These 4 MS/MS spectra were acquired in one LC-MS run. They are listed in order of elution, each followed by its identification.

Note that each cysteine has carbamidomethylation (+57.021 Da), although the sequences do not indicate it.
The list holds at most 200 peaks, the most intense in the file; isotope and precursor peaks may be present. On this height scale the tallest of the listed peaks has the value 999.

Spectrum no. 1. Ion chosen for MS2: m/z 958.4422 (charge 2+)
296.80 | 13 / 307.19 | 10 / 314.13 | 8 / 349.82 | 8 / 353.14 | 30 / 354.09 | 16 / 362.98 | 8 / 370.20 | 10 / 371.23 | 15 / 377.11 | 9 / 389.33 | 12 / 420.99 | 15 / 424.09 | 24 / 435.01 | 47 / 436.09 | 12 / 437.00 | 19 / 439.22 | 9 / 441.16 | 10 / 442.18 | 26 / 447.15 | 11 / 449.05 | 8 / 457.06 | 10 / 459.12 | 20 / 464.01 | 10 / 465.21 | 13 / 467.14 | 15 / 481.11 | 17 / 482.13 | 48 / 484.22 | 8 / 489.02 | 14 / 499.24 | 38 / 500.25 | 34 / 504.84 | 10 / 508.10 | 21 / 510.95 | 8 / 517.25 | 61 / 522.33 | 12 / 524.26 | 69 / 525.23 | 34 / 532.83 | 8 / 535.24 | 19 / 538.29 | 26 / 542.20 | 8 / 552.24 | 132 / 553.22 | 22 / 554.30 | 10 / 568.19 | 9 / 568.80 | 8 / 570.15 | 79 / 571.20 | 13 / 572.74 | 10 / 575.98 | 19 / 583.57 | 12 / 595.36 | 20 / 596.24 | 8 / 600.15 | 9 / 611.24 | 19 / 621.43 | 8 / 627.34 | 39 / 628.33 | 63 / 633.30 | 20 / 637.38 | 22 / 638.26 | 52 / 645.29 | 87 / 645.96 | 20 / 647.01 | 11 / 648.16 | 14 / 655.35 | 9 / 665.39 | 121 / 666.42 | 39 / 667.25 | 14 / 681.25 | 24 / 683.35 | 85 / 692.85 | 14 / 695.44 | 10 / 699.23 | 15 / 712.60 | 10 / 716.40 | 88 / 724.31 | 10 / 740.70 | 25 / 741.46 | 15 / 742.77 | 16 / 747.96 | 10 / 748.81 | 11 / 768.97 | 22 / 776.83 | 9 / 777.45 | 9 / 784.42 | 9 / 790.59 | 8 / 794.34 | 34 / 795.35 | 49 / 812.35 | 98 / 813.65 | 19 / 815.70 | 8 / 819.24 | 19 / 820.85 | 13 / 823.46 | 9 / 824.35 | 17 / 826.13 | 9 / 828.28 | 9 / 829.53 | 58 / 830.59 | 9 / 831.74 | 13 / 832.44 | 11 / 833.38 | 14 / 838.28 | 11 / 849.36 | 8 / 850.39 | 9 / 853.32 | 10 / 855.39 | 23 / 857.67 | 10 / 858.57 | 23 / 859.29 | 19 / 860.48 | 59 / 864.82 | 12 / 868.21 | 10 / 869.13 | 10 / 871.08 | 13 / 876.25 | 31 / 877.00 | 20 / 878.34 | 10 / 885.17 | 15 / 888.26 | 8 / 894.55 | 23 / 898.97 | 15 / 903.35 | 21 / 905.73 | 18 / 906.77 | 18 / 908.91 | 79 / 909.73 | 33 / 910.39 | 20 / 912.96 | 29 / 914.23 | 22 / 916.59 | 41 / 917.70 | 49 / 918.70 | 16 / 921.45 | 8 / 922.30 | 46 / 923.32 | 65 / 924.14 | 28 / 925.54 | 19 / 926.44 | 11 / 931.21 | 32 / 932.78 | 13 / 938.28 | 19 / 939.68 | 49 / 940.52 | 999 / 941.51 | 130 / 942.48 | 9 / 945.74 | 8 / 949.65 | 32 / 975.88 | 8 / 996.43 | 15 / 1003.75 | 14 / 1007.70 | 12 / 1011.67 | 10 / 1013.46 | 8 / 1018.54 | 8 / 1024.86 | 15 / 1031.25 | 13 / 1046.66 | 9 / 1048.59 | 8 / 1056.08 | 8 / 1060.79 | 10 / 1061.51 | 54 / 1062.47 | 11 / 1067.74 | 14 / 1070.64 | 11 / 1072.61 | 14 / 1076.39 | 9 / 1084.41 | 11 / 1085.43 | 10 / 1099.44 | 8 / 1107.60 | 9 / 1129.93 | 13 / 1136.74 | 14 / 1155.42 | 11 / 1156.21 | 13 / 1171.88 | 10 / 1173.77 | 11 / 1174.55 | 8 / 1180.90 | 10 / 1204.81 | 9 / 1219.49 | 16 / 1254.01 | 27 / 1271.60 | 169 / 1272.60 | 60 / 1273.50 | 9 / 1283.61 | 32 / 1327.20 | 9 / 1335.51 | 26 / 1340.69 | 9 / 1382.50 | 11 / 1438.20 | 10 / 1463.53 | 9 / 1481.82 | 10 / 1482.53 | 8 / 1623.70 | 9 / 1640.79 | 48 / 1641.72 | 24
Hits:
  YSEHQPIGTAAQGGGADEK - 99%
Monoisotopic mass: 1914.8708 Da
Backbone bonds with an ion: 7 of 18
Identified fragments:
y14: 1271.60
b17-NH3(2+) or b17-H2O(2+): 812.35
b5: 645.29
b5-NH3: 628.33
b4: 517.25
y14 M+1: 1272.60
y12: 1061.51
b17: 1640.79
b4-H2O: 499.24
b12: 1283.61
p-H2O(2+): 949.65
b17 M+1: 1641.72
b7: 855.39
b8-H2O: 894.55
y16(2+): 768.97
y10: 903.35
y7: 633.30
y12 M+1: 1062.47

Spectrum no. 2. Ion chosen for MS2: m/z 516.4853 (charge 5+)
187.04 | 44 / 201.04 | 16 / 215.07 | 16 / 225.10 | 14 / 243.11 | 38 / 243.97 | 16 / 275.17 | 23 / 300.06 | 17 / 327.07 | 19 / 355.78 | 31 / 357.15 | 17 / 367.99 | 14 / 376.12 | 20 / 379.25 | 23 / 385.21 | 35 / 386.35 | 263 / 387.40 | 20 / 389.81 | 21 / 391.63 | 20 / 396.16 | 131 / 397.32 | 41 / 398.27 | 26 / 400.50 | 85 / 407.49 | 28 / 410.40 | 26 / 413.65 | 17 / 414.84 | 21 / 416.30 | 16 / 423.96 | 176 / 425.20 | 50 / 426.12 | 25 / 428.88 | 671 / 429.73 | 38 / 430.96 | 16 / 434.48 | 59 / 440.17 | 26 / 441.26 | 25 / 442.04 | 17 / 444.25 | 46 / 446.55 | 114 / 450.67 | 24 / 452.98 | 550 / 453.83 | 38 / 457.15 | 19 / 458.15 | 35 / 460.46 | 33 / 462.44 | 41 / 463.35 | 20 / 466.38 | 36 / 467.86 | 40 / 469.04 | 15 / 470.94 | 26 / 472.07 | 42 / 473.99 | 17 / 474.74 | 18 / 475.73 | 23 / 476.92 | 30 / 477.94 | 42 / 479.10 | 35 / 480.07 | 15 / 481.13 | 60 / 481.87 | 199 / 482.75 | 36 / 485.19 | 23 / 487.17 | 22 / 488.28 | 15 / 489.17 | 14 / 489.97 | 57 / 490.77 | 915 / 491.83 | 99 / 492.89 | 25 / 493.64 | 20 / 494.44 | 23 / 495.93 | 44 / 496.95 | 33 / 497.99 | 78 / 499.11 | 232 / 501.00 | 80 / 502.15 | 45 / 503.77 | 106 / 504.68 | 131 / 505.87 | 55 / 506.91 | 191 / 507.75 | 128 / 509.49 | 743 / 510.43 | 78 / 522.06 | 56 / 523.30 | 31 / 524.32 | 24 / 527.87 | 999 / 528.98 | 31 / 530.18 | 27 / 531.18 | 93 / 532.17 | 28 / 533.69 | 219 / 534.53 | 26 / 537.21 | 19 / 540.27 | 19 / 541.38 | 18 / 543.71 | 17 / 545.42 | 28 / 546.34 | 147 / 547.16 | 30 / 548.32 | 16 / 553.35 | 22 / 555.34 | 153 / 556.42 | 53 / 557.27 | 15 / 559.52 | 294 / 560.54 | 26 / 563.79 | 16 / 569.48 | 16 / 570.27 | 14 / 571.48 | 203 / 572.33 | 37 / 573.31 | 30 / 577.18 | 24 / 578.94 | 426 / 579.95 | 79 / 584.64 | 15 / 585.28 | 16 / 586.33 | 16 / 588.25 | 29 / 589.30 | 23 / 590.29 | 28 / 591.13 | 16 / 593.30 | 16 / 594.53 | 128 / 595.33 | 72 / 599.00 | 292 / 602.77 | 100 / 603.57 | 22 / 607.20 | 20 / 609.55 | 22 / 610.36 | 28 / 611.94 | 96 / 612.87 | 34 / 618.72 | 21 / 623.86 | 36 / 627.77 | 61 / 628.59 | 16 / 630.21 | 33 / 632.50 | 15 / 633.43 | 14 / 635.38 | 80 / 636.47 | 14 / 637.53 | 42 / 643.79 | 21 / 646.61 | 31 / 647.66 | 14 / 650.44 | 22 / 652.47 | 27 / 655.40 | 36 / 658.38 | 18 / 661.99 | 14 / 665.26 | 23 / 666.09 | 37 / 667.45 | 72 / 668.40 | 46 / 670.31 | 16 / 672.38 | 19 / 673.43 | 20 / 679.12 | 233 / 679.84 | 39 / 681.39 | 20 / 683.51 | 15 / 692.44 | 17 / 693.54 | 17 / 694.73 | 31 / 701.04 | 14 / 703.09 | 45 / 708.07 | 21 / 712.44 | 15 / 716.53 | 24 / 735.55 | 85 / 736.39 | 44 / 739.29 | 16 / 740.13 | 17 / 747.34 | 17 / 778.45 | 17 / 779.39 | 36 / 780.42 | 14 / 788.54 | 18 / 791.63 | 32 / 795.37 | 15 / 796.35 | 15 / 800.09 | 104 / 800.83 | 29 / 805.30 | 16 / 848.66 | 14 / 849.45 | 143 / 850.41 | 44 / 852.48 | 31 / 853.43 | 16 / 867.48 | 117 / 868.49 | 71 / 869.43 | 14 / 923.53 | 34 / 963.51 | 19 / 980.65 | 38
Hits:
  ADGTLKPLAIELSLPHPDGIQHGAK - 90%
Monoisotopic mass: 2577.3915 Da
Backbone bonds with an ion: 9 of 24
Identified fragments:
y14(3+) or b10(2+): 490.77
y13(3+): 452.98
y11(2+): 578.94
y13(2+): 679.12
y15(3+): 533.69
y16(3+): 571.48
y12(3+): 423.96
b11(2+): 555.34
b9-H2O: 849.45
b9: 867.48
y15(2+): 800.09
b12(2+): 611.94
y14(2+): 735.55
y12(2+) or y6-H2O: 635.38
b9 M+1: 868.49
b9-H2O M+1: 850.41
b2: 187.04
b10: 980.65
b5: 458.15
y3: 275.17

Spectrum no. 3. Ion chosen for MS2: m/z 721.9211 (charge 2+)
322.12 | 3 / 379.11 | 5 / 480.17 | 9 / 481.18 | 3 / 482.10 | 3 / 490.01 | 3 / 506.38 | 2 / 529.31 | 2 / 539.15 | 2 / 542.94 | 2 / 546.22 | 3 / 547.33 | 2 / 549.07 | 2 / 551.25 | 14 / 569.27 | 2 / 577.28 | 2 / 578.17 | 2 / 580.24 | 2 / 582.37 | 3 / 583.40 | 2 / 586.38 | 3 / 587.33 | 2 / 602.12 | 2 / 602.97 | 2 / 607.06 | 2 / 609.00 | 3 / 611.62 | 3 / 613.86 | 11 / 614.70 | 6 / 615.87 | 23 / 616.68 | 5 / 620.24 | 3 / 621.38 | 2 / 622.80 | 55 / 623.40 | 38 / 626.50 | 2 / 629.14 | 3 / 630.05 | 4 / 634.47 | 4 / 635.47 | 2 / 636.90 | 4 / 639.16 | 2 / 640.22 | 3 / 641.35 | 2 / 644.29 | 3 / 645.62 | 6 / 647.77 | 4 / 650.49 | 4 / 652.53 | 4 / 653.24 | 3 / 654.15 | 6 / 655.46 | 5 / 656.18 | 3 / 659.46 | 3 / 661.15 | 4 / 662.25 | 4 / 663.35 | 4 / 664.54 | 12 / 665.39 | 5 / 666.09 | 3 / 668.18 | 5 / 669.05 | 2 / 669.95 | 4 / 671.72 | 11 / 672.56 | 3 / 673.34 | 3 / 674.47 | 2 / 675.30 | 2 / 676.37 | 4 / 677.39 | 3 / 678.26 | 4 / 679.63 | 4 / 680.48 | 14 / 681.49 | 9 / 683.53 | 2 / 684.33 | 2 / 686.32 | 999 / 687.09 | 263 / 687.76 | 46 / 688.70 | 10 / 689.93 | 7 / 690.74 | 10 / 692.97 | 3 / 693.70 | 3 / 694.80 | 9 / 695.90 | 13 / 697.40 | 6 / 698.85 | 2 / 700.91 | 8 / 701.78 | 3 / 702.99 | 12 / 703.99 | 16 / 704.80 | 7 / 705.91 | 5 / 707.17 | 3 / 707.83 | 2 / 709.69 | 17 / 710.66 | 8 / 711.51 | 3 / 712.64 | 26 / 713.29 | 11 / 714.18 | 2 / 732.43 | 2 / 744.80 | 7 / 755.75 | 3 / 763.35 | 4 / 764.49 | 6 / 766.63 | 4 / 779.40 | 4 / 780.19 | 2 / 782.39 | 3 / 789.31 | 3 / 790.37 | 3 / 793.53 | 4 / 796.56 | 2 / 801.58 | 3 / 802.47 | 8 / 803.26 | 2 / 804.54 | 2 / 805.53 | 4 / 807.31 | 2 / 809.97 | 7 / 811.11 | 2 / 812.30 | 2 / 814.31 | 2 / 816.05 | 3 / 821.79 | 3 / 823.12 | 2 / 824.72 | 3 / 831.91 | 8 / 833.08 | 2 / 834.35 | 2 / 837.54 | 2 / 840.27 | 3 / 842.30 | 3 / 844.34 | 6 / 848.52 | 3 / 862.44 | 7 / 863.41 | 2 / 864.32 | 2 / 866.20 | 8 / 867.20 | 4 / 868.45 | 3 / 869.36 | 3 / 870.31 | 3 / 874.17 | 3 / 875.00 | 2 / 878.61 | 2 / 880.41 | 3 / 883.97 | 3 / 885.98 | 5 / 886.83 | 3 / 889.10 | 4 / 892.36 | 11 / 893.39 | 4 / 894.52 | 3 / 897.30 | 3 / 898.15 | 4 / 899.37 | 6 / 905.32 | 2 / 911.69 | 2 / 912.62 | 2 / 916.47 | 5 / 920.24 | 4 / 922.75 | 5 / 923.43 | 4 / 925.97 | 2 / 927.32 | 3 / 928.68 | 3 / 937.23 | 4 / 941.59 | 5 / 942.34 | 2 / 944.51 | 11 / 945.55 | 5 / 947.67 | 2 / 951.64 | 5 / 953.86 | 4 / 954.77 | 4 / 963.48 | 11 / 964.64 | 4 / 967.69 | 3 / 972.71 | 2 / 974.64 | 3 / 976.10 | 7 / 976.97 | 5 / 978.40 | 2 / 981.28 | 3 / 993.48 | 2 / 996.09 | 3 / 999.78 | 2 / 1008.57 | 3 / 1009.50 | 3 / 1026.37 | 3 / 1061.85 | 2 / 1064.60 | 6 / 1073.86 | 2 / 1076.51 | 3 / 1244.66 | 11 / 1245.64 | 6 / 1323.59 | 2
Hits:
  VVPADVVVLATGFR - 90%
Monoisotopic mass: 1441.8293 Da
Backbone bonds with an ion: 1 of 13
Identified fragments:
y12(2+): 622.80
p-H2O(2+): 712.64

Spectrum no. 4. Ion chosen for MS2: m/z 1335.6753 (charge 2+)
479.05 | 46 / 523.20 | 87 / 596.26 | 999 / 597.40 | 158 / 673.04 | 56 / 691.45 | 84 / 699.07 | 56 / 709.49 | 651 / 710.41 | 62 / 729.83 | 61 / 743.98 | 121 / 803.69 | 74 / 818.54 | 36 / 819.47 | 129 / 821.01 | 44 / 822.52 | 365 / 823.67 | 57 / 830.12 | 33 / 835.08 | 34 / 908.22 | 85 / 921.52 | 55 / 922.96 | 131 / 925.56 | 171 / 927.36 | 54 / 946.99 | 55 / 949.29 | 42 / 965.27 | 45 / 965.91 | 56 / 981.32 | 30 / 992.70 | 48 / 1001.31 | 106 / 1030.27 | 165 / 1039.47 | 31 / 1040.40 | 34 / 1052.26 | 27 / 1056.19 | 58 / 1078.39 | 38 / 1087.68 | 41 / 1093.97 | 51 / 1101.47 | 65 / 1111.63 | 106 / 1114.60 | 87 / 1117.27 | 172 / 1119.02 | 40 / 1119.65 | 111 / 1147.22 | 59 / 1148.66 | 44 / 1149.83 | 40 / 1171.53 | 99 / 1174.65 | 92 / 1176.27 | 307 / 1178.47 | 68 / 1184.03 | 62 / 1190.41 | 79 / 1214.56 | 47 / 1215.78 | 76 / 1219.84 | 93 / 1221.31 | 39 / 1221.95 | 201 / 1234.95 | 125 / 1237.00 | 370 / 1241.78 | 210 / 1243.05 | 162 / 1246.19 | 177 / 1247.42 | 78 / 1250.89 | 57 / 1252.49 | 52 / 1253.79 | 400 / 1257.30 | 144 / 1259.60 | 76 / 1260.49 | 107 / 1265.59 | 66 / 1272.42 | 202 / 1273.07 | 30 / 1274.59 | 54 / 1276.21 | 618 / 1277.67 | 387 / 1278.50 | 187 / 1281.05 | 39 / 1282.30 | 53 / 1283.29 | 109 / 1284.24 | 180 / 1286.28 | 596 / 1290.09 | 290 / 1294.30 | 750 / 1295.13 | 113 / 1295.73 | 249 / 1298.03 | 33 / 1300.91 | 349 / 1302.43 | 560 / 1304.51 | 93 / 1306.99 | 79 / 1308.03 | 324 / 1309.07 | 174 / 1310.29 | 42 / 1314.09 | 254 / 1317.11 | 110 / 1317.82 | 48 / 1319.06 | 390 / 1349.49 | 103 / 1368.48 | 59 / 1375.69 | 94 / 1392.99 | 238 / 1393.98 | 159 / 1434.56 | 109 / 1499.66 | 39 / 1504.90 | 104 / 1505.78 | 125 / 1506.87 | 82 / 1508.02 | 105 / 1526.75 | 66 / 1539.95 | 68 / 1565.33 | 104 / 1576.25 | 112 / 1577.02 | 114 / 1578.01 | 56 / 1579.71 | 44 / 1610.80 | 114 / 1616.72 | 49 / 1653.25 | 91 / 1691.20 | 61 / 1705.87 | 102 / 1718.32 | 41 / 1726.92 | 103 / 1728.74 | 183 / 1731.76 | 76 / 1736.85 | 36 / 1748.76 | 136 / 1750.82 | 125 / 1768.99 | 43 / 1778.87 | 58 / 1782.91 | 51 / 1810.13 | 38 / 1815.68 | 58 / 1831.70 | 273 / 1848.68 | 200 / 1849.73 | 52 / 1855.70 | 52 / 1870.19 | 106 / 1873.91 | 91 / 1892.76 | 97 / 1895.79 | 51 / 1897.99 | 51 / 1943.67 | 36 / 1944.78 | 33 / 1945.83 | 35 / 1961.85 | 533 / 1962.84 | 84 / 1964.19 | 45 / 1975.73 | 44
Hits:
  GFM[Oxidation]ADDQLAEALDGADLVIIPAGVPR - 90%
Monoisotopic mass: 2669.3371 Da
Backbone bonds with an ion: 8 of 25
Identified fragments:
y6: 596.26
y7: 709.49
b19: 1961.85
y13: 1277.67
y8: 822.52
b18-NH3: 1831.70
b18: 1848.68
b12: 1278.50
y6 M+1: 597.40
y15: 1505.78
b12-H2O: 1260.49
y17: 1705.87
y14-NH3: 1375.69
b19 M+1: 1962.84
y7-H2O: 691.45
y15 M+1: 1506.87
b17-H2O: 1731.76
y13-H2O: 1259.60
y7 M+1: 710.41
y8 M+1: 823.67
y9: 921.52
b18 M+1: 1849.73
b9: 965.27

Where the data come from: The proteins were cleaved with trypsin. How were the ions fragmented? By CID. Fragment masses are of low resolution, good to about 0.5 m/z.